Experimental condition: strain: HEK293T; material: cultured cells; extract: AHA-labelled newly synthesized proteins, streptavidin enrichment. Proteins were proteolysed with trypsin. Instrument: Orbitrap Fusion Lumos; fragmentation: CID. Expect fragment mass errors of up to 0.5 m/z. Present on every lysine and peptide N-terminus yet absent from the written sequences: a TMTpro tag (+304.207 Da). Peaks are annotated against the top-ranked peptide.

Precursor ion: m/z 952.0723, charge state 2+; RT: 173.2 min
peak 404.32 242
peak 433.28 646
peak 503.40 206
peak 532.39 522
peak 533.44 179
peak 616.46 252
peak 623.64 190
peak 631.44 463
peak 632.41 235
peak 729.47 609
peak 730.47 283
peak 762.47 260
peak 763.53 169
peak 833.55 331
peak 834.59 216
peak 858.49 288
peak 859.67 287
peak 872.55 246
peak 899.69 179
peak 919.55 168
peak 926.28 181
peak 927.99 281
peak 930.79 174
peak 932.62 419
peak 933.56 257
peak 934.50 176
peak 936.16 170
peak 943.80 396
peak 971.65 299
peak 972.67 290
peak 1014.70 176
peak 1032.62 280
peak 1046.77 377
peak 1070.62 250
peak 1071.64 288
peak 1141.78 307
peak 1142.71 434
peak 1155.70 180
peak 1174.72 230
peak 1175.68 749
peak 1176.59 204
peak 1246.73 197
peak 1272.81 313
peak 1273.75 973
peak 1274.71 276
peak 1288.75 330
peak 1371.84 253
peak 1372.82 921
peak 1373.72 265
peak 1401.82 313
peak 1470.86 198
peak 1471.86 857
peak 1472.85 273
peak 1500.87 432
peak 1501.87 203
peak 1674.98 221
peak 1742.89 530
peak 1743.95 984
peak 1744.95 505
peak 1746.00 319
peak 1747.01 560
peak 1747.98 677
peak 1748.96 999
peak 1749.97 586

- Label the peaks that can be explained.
  729.47 -> y7, 858.49 -> y8, 971.65 -> y9, 1070.62 -> y10, 1141.78 -> y11, 1272.81 -> y12, 1371.84 -> y13, 1470.86 -> y14, 433.28 -> b1, 532.39 -> b2, 631.44 -> b3, 762.47 -> b4, 833.55 -> b5, 932.62 -> b6, 1174.72 -> b8, 533.44 -> b2 13C, 632.41 -> b3 13C, 730.47 -> y7 13C, 834.59 -> b5 13C, 933.56 -> b6 13C

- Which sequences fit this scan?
  QVVMAVLEALTGVLR (confident)

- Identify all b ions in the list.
  b1, b2, b3, b4, b5, b6 and b8.

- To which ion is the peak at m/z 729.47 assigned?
  Ion y7 is the peak at m/z 729.47: the last 7 residues (ALTGVLR), charge 1+.

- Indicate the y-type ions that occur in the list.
  y7, y8, y9, y10, y11, y12, y13 and y14.

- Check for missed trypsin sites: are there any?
  No, none.